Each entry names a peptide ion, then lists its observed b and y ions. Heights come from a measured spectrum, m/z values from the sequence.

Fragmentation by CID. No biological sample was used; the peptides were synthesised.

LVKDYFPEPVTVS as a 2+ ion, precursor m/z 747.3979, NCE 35
- 306.166 | 5 (y3),
- 341.255 | 2 (b3),
- 456.282 | 4 (b4),
- 502.287 | 27 (y5),
- 545.284 | 5 (b9++),
- 594.819 | 6 (b10++),
- 619.345 | 29 (b5),
- 631.330 | 8 (y6),
- 641.322 | 5 (y11++),
- 645.342 | 33 (b11++),
- 690.856 | 7 (y12++),
- 694.877 | 45 (b12++),
- 728.383 | 71 (y7),
- 766.413 | 100 (b6),
- 863.466 | 5 (b7),
- 875.451 | 28 (y8),
- 992.509 | 43 (b8),
- 1038.514 | 2 (y9),
- 1089.562 | 2 (b9),
- 1153.541 | 9 (y10),
- 1188.630 | 35 (b10),
- 1281.636 | 10 (y11),
- 1289.678 | 9 (b11)

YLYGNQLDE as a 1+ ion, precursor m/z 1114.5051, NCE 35
- 440.218 | 3 (b3),
- 497.239 | 3 (b4),
- 504.230 | 4 (y4),
- 611.282 | 14 (b5),
- 618.273 | 5 (y5),
- 675.294 | 19 (y6),
- 739.341 | 32 (b6),
- 838.358 | 100 (y7),
- 852.425 | 39 (b7),
- 951.442 | 5 (y8),
- 967.452 | 82 (b8)

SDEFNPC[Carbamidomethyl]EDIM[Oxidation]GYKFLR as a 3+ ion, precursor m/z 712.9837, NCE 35
- 332.109 | 6 (b3),
- 392.229 | 2 (y6++),
- 479.177 | 5 (b4),
- 522.289 | 2 (y8++),
- 579.802 | 3 (y9++),
- 593.220 | 11 (b5),
- 644.324 | 3 (y10++),
- 690.273 | 2 (b6),
- 724.339 | 3 (y11++),
- 772.865 | 100 (y12++),
- 829.887 | 39 (y13++),
- 903.421 | 26 (y14++),
- 925.374 | 2 (b15++),
- 967.942 | 13 (y15++)

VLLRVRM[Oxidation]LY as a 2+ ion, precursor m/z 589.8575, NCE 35
- 182.081 | 17 (y1),
- 213.160 | 17 (b2),
- 295.165 | 24 (y2),
- 326.244 | 4 (b3),
- 349.189 | 4 (y5++),
- 369.261 | 35 (b6++),
- 427.239 | 30 (y6++),
- 442.201 | 13 (y3),
- 442.779 | 63 (b7++),
- 482.345 | 20 (b4),
- 483.781 | 11 (y7++),
- 499.321 | 98 (b8++),
- 540.323 | 13 (y8++),
- 581.413 | 100 (b5),
- 598.302 | 9 (y4),
- 697.370 | 17 (y5),
- 737.514 | 17 (b6),
- 884.550 | 4 (b7),
- 966.555 | 4 (y7),
- 997.634 | 13 (b8)

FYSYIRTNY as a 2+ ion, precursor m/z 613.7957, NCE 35
- 296.124 | 2 (y2),
- 311.139 | 33 (b2),
- 397.172 | 3 (y3),
- 398.171 | 11 (b3),
- 458.730 | 2 (y7++),
- 523.259 | 9 (b8++),
- 540.261 | 4 (y8++),
- 553.273 | 25 (y4),
- 561.234 | 3 (b4),
- 666.357 | 26 (y5),
- 674.318 | 6 (b5),
- 829.420 | 19 (y6),
- 830.420 | 14 (b6),
- 916.452 | 100 (y7),
- 931.467 | 4 (b7),
- 1045.510 | 5 (b8),
- 1079.516 | 2 (y8)

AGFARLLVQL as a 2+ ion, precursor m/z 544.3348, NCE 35
- 260.160 | 15 (y2),
- 359.229 | 21 (y3),
- 365.224 | 1 (b7++),
- 414.758 | 11 (b8++),
- 472.313 | 3 (y4),
- 478.787 | 100 (b9++),
- 480.305 | 5 (y8++),
- 503.272 | 4 (b5),
- 508.816 | 6 (y9++),
- 585.397 | 2 (y5),
- 616.357 | 5 (b6),
- 729.441 | 47 (b7),
- 741.498 | 3 (y6),
- 812.535 | 2 (y7),
- 828.509 | 57 (b8),
- 956.568 | 5 (b9)

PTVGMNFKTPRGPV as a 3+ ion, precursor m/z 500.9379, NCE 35
- 199.108 | 9 (b2),
- 215.139 | 3 (y2),
- 263.161 | 1 (y5++),
- 272.160 | 1 (y3),
- 298.176 | 2 (b3),
- 313.685 | 3 (y6++),
- 355.198 | 3 (b4),
- 377.732 | 7 (y7++),
- 428.262 | 3 (y4),
- 438.226 | 3 (b8++),
- 451.266 | 6 (y8++),
- 486.238 | 11 (b5),
- 488.750 | 7 (b9++),
- 508.288 | 1 (y9++),
- 525.314 | 22 (y5),
- 537.276 | 1 (b10++),
- 573.808 | 4 (y10++),
- 600.281 | 4 (b6),
- 602.319 | 37 (y11++),
- 615.327 | 3 (b11++),
- 626.362 | 25 (y6),
- 643.837 | 6 (b12++),
- 651.853 | 87 (y12++),
- 692.364 | 5 (b13++),
- 702.377 | 100 (y13++),
- 747.349 | 3 (b7),
- 754.457 | 6 (y7),
- 875.444 | 3 (b8),
- 901.525 | 2 (y8)

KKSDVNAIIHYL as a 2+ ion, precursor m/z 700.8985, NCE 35
- 257.197 | 3 (b2),
- 295.165 | 9 (y2),
- 344.229 | 2 (b3),
- 365.218 | 1 (y6++),
- 372.206 | 1 (b7++),
- 422.240 | 1 (y7++),
- 428.748 | 1 (b8++),
- 432.224 | 30 (y3),
- 459.256 | 8 (b4),
- 471.774 | 3 (y8++),
- 485.290 | 2 (b9++),
- 529.287 | 3 (y9++),
- 545.308 | 26 (y4),
- 553.819 | 84 (b10++),
- 558.325 | 7 (b5),
- 572.803 | 3 (y10++),
- 635.351 | 100 (b11++),
- 636.851 | 53 (y11++),
- 658.392 | 7 (y5),
- 672.367 | 10 (b6),
- 729.429 | 5 (y6),
- 743.405 | 7 (b7),
- 843.472 | 7 (y7),
- 856.489 | 22 (b8),
- 942.541 | 11 (y8),
- 969.573 | 52 (b9),
- 1057.568 | 4 (y9),
- 1106.632 | 15 (b10),
- 1144.600 | 21 (y10),
- 1272.695 | 5 (y11)

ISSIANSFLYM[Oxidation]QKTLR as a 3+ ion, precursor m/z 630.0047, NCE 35
- 201.123 | 6 (b2),
- 396.723 | 2 (y6++),
- 401.239 | 1 (b4),
- 472.277 | 2 (b5),
- 478.255 | 4 (y7++),
- 534.797 | 2 (y8++),
- 586.320 | 1 (b6),
- 608.331 | 7 (y9++),
- 651.847 | 5 (y10++),
- 708.869 | 22 (y11++),
- 744.387 | 51 (y12++),
- 800.929 | 14 (y13++),
- 844.445 | 100 (y14++),
- 887.961 | 38 (y15++)

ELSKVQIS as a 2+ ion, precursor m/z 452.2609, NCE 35
- 219.134 | 100 (y2),
- 229.634 | 9 (b4++),
- 243.134 | 19 (b2),
- 330.166 | 9 (b3),
- 331.198 | 12 (y6++),
- 347.193 | 50 (y3),
- 399.740 | 66 (b7++),
- 446.261 | 9 (y4),
- 557.329 | 6 (b5),
- 574.356 | 19 (y5),
- 661.388 | 69 (y6),
- 685.388 | 16 (b6),
- 798.472 | 12 (b7)